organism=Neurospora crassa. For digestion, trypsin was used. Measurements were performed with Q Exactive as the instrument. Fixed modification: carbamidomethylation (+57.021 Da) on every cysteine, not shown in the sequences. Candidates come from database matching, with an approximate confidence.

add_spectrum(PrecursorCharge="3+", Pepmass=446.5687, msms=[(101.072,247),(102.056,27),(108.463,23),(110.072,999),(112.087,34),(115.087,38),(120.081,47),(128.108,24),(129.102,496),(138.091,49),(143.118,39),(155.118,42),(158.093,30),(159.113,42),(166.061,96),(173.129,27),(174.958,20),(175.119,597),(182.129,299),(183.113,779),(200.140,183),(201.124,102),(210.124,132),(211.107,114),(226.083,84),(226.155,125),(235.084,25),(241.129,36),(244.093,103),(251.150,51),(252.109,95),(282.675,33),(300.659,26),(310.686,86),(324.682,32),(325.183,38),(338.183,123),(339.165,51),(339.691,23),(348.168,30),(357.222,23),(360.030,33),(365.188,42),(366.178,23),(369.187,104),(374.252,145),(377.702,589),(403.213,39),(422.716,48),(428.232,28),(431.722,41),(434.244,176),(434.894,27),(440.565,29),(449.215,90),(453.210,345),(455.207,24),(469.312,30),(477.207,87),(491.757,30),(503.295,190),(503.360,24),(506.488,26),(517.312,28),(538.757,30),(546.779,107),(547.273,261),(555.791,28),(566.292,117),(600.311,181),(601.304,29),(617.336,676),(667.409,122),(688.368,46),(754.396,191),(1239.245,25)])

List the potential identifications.
- QVQDIHNEAKR | near certain

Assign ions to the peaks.
101.072,a1
102.056,Imm-E
110.072,Imm-H
112.087,Imm-R-NH3
158.093,y1-NH3
175.119,y1
200.140,a2
210.124,b2-H2O
211.107,b2-NH3
244.093,QD internal
251.150,IH internal
252.109,HN internal
300.659,y5-NH3^2
338.183,b3-H2O
339.165,b3-NH3
357.222,y3-NH3
366.178,DIH internal
369.187,y6-NH3^2
374.252,y3
377.702,y6^2
434.244,y7^2
440.565,parent-H2O^3
453.210,b4-H2O
491.757,y8^2
503.295,y4
546.779,y9-H2O^2
547.273,y9-NH3^2
555.791,y9^2
566.292,b5-H2O
600.311,y5-NH3
617.336,y5
754.396,y6

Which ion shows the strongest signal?
The peak at m/z 110.072 is Imm-H: the immonium ion of histidine.